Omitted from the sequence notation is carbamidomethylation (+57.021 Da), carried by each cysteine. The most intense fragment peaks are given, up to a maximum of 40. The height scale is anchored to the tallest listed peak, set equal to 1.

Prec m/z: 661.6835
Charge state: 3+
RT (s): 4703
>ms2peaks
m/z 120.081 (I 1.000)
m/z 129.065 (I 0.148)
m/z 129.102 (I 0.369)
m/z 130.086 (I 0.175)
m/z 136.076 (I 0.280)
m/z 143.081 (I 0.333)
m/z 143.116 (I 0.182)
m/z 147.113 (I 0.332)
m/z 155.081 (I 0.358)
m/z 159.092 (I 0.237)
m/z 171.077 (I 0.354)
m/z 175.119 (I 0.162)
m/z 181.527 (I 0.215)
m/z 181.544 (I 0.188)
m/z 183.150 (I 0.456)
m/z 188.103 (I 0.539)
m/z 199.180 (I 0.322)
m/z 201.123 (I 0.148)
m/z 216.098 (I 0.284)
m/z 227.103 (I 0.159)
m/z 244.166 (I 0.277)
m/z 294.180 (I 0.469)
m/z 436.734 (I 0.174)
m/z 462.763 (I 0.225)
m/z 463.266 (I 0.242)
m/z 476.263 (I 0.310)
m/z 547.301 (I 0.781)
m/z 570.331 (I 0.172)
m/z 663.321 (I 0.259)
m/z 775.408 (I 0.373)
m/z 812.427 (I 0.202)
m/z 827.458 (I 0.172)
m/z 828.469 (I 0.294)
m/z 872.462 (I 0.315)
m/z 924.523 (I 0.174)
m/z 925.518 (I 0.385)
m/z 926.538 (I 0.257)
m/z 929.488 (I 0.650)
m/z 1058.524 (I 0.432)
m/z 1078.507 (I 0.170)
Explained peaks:
- 175.119: y1
- 476.263: y4
- 547.301: y5
- 775.408: y7
- 872.462: y8
- 436.734: y8^2+
- 929.488: y9
- 1058.524: y10
- 812.427: b7
- 925.518: b8
- 199.180: a2
- 143.081: internal AA
- 155.081: internal GP
- 120.081: Imm-F
- 159.092: Imm-W
First choice: LIQDVWGIEGPIDAAFT(-h2o)R [40%]; or none of these [60%]
Precursor neutral mass: 1982.029 Da

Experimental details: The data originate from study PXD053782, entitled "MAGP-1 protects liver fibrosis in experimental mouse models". This sample is of Mus musculus origin. Conditions of this sample: material: liver extracellular matrix scaffold; genotype: wild type (Mfap2+/+ littermate); treatment: carbon tetrachloride (CCl4) injection; time: 8 weeks of CCl4; extract: decellularized insoluble matrix, in-solution digest. The digestion used trypsin. Acquisition: HCD on LTQ Orbitrap Elite.